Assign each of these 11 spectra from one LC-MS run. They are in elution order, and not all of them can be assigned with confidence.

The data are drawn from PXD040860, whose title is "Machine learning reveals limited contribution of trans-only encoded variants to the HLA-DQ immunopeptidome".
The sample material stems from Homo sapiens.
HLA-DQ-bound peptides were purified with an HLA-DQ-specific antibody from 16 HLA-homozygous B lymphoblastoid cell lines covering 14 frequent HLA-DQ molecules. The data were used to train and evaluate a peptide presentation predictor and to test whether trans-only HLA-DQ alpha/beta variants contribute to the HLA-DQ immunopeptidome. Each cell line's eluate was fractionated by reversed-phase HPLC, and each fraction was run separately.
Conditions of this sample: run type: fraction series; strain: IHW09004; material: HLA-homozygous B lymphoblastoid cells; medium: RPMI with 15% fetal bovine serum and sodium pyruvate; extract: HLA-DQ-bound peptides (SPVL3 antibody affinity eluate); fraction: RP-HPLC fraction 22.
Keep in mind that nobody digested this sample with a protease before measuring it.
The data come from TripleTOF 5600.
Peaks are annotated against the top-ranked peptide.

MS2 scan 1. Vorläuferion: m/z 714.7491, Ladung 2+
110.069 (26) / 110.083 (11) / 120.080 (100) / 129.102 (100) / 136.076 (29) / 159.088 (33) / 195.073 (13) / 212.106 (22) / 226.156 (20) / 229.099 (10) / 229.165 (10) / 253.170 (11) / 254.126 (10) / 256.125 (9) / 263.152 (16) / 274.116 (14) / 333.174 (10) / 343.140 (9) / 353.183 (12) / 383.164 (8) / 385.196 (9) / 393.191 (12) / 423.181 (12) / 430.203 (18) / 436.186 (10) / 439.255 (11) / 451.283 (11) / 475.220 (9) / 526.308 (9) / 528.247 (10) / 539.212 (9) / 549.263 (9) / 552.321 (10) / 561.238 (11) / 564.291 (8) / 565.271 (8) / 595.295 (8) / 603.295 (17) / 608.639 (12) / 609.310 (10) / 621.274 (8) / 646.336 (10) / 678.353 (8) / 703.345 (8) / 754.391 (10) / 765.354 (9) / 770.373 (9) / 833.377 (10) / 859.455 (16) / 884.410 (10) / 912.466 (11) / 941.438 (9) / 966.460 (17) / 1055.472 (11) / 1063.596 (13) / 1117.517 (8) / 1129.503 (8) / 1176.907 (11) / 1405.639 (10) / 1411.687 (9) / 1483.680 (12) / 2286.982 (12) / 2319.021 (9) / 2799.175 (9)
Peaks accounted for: no assignments
Call: unidentified

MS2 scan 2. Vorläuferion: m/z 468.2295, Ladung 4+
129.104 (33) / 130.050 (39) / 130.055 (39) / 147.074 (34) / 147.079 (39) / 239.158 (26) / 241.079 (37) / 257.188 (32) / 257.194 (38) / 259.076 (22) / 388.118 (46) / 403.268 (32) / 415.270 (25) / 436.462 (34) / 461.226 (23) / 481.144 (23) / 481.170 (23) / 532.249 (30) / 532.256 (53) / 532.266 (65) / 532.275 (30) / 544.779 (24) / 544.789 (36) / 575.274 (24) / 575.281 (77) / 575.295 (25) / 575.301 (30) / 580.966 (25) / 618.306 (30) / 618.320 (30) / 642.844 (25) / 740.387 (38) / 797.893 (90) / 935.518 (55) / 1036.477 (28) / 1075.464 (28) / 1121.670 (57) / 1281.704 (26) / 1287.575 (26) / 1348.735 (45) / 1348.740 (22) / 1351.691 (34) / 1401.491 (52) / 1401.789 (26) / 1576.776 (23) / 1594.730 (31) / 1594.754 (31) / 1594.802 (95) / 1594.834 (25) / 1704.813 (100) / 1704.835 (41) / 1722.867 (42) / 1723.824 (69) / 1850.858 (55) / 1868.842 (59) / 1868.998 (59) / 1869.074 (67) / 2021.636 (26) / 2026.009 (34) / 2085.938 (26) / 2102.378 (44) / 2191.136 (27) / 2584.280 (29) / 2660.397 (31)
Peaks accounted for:
147.074 → y1
544.779 → b9^2+
618.320 → b10^2+
1348.735 → b11
740.387 → b12^2+
1594.754 → b13
797.893 → b13^2+
532.266 → b13^3+
1723.824 → b14
575.281 → b14^3+
130.050 → y1-NH3
1576.776 → b13-H2O
Call: KALTFM[+15.9949]KDHFLMDEQ
Reliability: fairly high

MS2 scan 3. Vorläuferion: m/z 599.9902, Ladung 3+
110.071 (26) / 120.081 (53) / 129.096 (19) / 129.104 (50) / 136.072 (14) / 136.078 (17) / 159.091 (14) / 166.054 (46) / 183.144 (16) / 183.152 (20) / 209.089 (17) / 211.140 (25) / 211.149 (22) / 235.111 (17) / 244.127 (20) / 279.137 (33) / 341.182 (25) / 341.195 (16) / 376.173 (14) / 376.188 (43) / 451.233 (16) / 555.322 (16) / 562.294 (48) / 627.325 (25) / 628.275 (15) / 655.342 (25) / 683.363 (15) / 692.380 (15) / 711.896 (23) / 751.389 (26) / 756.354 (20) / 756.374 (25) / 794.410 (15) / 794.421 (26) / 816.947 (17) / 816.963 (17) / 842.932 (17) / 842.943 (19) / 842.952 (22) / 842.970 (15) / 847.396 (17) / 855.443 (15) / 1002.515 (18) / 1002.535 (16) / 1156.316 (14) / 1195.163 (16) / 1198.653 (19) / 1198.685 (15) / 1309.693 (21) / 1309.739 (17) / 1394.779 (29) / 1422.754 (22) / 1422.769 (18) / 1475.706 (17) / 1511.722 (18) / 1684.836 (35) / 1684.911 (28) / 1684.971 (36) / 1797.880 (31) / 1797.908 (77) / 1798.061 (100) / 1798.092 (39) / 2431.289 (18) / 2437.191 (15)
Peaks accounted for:
166.054 → y1
279.137 → y2
376.188 → y3
628.275 → y5
756.374 → y6
855.443 → y7
1002.515 → y8
794.410 → y13^2+
842.943 → y14^2+
562.294 → y14^3+
211.140 → b2
555.322 → b5
1422.769 → b12
711.896 → b12^2+
816.963 → b14^2+
692.380 → y6-CH4SO
183.152 → a2
1394.779 → a12
341.182 → internal PDK
110.071 → imm(H)
120.081 → imm(F)
Call: LPDKTLQFVKDHPLM[+15.9949]
Reliability: high

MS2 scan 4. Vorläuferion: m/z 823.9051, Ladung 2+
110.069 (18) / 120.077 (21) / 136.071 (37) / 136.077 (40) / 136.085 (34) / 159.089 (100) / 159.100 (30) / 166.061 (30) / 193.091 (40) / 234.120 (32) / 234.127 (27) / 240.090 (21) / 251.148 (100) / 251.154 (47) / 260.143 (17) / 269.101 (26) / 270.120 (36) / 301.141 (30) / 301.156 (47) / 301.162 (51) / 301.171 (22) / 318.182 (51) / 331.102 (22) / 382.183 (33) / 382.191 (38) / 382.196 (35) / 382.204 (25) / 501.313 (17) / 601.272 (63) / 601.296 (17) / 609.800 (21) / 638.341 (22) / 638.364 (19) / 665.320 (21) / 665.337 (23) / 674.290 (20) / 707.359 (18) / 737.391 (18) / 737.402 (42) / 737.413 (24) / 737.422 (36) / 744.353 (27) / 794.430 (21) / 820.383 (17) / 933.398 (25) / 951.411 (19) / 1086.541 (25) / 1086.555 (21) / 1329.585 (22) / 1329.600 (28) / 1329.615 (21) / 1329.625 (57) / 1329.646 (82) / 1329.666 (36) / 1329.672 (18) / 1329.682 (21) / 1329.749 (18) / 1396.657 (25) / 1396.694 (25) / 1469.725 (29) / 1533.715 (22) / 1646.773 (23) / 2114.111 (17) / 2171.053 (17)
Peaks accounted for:
318.182 → y2
1396.657 → y11
1533.715 → y12
251.148 → b2
382.191 → b3
638.341 → b5
737.413 → b6
794.430 → b7
1086.541 → b9
1329.625 → b11
665.320 → b11^2+
110.069 → imm(H)
136.077 → imm(Y)
159.089 → imm(W)
Call: IHMKQVGYEDQWL
Reliability: high

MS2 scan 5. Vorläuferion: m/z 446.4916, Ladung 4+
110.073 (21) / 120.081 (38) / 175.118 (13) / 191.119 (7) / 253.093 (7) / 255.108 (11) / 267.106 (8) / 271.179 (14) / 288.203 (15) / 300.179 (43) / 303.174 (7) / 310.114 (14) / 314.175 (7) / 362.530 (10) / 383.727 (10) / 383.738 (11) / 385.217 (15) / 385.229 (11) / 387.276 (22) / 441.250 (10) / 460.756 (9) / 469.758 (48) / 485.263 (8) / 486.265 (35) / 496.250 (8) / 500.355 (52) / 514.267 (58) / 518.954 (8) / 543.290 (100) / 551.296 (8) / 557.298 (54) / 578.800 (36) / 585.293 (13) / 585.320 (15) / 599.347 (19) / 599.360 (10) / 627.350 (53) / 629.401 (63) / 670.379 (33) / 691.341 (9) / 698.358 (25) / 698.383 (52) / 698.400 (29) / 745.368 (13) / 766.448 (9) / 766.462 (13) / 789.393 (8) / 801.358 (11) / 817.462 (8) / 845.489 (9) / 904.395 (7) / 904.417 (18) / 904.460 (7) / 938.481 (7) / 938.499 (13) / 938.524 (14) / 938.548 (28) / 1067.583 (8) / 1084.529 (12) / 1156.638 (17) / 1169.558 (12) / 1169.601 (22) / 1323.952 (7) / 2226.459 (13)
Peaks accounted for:
175.118 → y1
288.203 → y2
387.276 → y3
500.355 → y4
629.401 → y5
766.462 → y6
383.727 → y6^2+
441.250 → y7^2+
938.499 → y8
469.758 → y8^2+
543.290 → y9^2+
362.530 → y9^3+
578.800 → y10^2+
518.954 → y13^3+
557.298 → y14^3+
385.217 → b3
514.267 → b4
627.350 → b5
314.175 → b5^2+
698.383 → b6
271.179 → y2-NH3
460.756 → y8-H2O^2+
1067.583 → y9-H2O
496.250 → b4-H2O
486.265 → a4
599.347 → a5
253.093 → internal DH
310.114 → internal GDH
110.073 → imm(H)
120.081 → imm(F)
Call: LDRELAFGDHELVIR
Reliability: high

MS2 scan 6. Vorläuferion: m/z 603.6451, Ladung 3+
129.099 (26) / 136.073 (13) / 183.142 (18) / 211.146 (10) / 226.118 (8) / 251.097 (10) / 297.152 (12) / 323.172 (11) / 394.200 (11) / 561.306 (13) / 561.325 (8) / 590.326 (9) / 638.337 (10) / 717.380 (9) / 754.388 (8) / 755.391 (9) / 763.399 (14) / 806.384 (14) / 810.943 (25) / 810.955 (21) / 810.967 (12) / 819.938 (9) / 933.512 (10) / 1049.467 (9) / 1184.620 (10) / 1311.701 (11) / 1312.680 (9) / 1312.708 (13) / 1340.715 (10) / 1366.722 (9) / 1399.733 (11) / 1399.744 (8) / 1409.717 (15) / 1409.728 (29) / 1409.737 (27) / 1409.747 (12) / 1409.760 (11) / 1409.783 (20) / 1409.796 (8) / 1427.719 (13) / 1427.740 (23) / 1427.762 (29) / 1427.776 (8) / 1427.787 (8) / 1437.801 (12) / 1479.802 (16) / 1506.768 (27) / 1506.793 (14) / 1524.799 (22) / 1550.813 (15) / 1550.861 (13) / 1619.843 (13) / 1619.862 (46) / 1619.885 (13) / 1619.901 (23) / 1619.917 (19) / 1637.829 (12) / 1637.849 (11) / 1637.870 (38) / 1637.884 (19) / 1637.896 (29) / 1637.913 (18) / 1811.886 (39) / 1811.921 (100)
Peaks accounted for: no assignments
Call: unidentified

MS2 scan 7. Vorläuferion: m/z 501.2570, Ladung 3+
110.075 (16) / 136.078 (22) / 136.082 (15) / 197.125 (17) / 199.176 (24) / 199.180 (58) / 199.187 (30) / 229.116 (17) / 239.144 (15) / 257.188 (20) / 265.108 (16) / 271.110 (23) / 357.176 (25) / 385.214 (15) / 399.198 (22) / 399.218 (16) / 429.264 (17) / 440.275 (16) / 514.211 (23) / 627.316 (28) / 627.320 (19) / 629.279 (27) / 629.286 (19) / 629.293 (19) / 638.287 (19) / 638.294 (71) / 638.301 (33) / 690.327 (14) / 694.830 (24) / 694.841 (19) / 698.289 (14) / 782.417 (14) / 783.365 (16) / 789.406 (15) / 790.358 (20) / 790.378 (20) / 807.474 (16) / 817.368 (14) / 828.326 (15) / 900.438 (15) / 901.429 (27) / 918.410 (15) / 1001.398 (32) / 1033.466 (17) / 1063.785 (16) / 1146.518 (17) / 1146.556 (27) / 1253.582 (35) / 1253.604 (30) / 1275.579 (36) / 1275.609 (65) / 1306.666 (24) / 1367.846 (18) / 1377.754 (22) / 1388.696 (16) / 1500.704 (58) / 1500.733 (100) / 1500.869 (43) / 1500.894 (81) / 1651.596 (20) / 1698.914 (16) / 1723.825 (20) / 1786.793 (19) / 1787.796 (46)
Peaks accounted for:
271.110 → y2
399.198 → y3
627.316 → y5
790.378 → y6
1033.466 → y8
1146.556 → y9
1275.579 → y10
638.294 → y10^2+
1388.696 → y11
694.841 → y11^2+
900.438 → y7-H2O
629.293 → y10-H2O^2+
199.180 → a2
357.176 → internal LDQ
136.078 → imm(Y)
Call: LIELDQYLDKDH
Reliability: high

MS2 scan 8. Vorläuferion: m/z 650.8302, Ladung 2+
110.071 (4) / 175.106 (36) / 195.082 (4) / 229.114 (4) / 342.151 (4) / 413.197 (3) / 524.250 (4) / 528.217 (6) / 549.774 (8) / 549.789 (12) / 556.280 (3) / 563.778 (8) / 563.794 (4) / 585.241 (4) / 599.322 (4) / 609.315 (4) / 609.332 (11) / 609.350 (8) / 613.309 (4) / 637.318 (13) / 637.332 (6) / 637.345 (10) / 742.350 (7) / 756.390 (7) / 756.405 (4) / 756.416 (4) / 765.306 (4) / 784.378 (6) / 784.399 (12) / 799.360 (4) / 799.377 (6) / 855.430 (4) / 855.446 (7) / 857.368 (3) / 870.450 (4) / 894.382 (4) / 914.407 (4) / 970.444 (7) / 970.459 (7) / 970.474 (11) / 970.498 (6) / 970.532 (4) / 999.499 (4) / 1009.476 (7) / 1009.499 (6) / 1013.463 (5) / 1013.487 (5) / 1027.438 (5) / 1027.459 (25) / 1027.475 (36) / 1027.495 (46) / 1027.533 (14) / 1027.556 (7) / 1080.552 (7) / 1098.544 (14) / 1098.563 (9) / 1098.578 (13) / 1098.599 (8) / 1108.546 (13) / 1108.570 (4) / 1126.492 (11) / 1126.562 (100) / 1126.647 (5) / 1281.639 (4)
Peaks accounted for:
175.106 → y2
229.114 → b2
637.332 → b6
784.399 → b7
855.430 → b8
970.459 → b9
1027.475 → b10
1126.562 → b11
563.778 → b11^2+
613.309 → b12^2+
1009.476 → b10-H2O
1108.546 → b11-H2O
609.332 → a6
756.405 → a7
110.071 → imm(H)
Call: LDTLGHFADGVVG
Reliability: high

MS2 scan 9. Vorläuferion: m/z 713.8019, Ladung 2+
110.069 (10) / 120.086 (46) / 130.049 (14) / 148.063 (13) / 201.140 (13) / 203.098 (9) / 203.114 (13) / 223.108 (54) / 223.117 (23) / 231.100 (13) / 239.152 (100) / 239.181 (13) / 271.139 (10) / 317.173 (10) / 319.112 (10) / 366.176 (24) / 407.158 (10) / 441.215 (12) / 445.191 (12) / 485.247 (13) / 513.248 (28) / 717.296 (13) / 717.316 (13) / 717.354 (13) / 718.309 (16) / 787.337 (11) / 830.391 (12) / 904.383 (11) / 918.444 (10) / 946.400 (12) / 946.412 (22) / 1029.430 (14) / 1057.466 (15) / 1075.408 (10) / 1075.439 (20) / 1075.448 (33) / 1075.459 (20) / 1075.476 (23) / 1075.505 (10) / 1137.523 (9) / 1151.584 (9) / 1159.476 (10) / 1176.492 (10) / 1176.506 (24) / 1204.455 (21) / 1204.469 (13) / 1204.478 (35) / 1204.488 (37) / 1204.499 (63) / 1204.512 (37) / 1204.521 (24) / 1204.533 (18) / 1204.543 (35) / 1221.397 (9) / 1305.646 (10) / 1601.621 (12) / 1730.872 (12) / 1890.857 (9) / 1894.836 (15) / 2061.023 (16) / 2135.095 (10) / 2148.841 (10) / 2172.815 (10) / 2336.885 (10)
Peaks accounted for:
223.108 → y2
366.176 → b3
513.248 → b4
946.400 → b8
1075.448 → b9
1204.488 → b10
485.247 → a4
1176.492 → a10
110.069 → imm(H)
Call: IDHFGFNDEEFG
Reliability: fairly high

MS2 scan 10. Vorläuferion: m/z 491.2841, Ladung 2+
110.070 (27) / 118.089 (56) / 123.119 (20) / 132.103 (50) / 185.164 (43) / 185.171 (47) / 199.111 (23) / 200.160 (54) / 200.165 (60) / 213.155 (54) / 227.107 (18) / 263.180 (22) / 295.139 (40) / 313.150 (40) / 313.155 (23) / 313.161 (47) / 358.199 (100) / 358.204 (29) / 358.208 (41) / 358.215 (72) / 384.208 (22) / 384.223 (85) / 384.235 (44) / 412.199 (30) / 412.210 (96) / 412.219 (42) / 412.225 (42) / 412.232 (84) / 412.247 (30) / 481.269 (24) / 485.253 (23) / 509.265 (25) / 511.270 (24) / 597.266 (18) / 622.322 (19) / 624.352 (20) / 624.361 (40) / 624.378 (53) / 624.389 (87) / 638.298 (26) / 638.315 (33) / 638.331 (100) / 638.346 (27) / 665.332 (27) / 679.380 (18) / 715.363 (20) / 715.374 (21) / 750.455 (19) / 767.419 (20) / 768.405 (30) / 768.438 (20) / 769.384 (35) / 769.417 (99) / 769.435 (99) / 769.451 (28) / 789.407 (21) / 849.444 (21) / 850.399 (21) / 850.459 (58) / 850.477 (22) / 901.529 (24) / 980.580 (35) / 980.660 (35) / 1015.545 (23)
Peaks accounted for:
132.103 → y1
358.199 → y3
769.417 → y7
624.378 → b6
850.477 → b8
185.164 → a2
Call: VIPTNVPEL
Reliability: fairly high

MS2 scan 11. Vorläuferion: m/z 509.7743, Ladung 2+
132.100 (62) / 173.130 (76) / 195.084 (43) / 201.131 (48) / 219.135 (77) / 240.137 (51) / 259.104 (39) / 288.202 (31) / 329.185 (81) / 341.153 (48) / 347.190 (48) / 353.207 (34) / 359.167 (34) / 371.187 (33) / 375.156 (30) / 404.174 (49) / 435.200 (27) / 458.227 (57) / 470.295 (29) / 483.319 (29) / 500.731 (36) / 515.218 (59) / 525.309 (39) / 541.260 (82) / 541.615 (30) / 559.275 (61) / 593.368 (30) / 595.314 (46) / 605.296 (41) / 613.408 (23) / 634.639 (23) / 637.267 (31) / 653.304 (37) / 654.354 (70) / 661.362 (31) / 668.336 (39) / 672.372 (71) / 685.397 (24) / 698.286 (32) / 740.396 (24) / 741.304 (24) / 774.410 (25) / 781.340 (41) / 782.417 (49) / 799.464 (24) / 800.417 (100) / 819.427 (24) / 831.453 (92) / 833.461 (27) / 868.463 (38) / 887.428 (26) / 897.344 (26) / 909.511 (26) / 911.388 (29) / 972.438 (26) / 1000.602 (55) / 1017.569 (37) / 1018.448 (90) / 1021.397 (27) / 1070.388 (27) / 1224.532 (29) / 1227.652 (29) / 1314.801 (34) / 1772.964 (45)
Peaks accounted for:
132.100 → y1
219.135 → y2
347.190 → y3
329.185 → b3
458.227 → b4
559.275 → b5
800.417 → b7
541.260 → b5-H2O
654.354 → b6-H2O
782.417 → b7-H2O
173.130 → a2
Call: SLQETIQSL
Reliability: medium
Other candidates: KEATELQSI (very low)